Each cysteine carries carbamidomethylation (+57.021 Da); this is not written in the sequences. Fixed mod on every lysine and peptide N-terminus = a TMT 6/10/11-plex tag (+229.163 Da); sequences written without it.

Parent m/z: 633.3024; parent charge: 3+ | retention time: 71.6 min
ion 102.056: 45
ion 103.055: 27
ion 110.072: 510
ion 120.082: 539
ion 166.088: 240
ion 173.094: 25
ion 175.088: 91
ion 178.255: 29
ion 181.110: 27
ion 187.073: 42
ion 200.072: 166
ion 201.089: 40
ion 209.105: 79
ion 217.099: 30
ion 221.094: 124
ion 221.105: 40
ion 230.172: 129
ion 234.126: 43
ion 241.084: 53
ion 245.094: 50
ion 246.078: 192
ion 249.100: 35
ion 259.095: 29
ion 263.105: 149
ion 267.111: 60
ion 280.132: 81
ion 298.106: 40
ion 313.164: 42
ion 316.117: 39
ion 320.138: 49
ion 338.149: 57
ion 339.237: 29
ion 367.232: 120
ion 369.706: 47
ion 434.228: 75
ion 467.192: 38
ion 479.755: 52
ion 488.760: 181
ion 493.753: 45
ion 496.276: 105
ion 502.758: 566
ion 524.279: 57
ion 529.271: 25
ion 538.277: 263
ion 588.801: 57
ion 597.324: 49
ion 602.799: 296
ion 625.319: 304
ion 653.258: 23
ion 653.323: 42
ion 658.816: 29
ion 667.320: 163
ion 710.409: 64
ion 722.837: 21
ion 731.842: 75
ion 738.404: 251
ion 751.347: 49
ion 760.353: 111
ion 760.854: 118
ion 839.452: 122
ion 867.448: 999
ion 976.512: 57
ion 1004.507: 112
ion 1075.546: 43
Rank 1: HEELEHAEEEGVNF
How sure: 99%
Theoretical neutral mass: 1896.8693 Da; Error: +8.5 ppm; Share of listed intensity explained: 84%; Bond coverage: 13 of 13; Species: Desulfitobacterium hafniense; Precursor neutral mass: 1896.885 Da; Cleavage: one end was not made by the enzyme
Matched peaks: {"166.088": "y1", "280.132": "y2", "367.232": "b1", "496.276": "b2", "625.319": "b3", "313.164": "b3++", "738.404": "b4", "369.706": "b4++", "867.448": "b5", "434.228": "b5++", "1004.507": "b6", "502.758": "b6++", "1075.546": "b7", "538.277": "b7++", "602.799": "b8++", "667.320": "b9++", "731.842": "b10++", "760.353": "b11++", "263.105": "y2-NH3", "493.753": "b6-H2O++", "529.271": "b7-H2O++", "722.837": "b10-H2O++", "751.347": "b11-H2O++", "339.237": "a1", "597.324": "a3", "710.409": "a4", "839.452": "a5", "976.512": "a6", "173.094": "internal-AE-CO", "181.110": "internal-HA-CO", "187.073": "internal-EG", "201.089": "internal-AE", "209.105": "internal-HA", "241.084": "internal-EE-H2O", "249.100": "internal-EH-H2O", "259.095": "internal-EE", "267.111": "internal-EH", "298.106": "internal-EEG-H2O", "316.117": "internal-EEG", "320.138": "internal-EHA-H2O", "338.149": "internal-EHA", "467.192": "internal-EHAE", "102.056": "Imm-E", "110.072": "Imm-H", "120.082": "Imm-F", "230.172": "whole tag", "760.854": "b11++ isotope"}

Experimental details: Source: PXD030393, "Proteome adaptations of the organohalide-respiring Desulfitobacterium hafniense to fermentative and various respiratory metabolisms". This one is from Desulfitobacterium hafniense DCB-2. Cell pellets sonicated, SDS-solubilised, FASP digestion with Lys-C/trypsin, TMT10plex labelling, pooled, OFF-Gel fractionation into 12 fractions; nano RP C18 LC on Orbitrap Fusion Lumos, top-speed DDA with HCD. Digestion was done with trypsin. Fragment spectra were generated by HCD and measured on Orbitrap Fusion Lumos.